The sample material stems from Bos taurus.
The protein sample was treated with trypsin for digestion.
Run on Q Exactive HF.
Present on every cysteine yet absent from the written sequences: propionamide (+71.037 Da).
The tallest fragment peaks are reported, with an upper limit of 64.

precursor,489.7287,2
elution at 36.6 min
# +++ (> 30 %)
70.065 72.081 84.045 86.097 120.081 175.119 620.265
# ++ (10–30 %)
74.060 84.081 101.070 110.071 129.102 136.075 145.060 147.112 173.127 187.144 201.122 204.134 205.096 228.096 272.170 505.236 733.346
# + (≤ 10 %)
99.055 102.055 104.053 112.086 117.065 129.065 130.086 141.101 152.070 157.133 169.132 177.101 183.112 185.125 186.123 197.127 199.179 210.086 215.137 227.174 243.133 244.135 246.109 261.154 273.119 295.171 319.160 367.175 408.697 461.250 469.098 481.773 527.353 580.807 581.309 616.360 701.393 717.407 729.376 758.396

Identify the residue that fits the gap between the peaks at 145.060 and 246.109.
The residue matching the gap of 101.049 is threonine (T), residue mass 101.048.

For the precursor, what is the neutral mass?
A neutral mass of 977.443 Da follows from (m/z − 1.00728) × 2.

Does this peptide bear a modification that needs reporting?
Nope.

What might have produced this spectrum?
GSTLDWDGK
Chance of being right: 0.99

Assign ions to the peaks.
74.060 immonium T | 84.081 immonium K-NH3 | 86.097 immonium L/I | 117.065 a2+ | 129.102 y1-H2O+ | 130.086 y1-NH3+ | 145.060 b2+ | 147.112 y1+ | 186.123 y2-H2O+ | 204.134 y2+ | 228.096 b3-H2O+ | 246.109 b3+ | 319.160 y3+ | 367.175 y6++ | 408.697 y7-H2O++ | 505.236 y4+ | 620.265 y5+ | 733.346 y6+

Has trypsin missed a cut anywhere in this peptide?
No site was missed.